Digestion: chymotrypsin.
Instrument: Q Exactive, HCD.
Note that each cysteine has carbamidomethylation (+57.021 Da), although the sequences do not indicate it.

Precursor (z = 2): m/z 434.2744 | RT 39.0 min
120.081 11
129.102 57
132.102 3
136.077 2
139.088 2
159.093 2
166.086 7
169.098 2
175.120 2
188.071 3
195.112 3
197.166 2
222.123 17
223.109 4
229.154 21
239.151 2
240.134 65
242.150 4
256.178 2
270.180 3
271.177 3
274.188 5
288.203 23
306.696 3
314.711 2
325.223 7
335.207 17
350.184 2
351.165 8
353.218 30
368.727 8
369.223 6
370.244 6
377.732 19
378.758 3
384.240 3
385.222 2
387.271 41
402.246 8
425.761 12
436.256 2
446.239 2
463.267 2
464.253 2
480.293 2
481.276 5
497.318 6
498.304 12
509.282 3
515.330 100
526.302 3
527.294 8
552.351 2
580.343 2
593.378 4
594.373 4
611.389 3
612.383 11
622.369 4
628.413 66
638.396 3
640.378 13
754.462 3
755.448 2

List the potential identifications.
(pyro)-QKIQVRL
How sure: 0.99

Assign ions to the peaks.
m/z 132.102: y1
m/z 288.203: y2
m/z 387.271: y3
m/z 515.330: y4
m/z 628.413: y5
m/z 314.711: y5++
m/z 378.758: y6++
m/z 240.134: b2
m/z 353.218: b3
m/z 481.276: b4
m/z 580.343: b5
m/z 368.727: b6++
m/z 271.177: y2-NH3
m/z 370.244: y3-NH3
m/z 497.318: y4-H2O
m/z 498.304: y4-NH3
m/z 611.389: y5-NH3
m/z 222.123: b2-H2O
m/z 223.109: b2-NH3
m/z 335.207: b3-H2O
m/z 463.267: b4-H2O
m/z 464.253: b4-NH3
m/z 325.223: a3
m/z 552.351: a5
m/z 425.761: p-NH3++
m/z 242.150: IQ internal
m/z 256.178: VR internal

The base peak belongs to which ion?
What appears at m/z 515.330 is y4, namely the last 4 residues (QVRL), charge 1+.

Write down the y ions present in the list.
y1, y2, y3, y4, y5 and y6.

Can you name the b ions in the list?
b2, b3, b4, b5 and b6.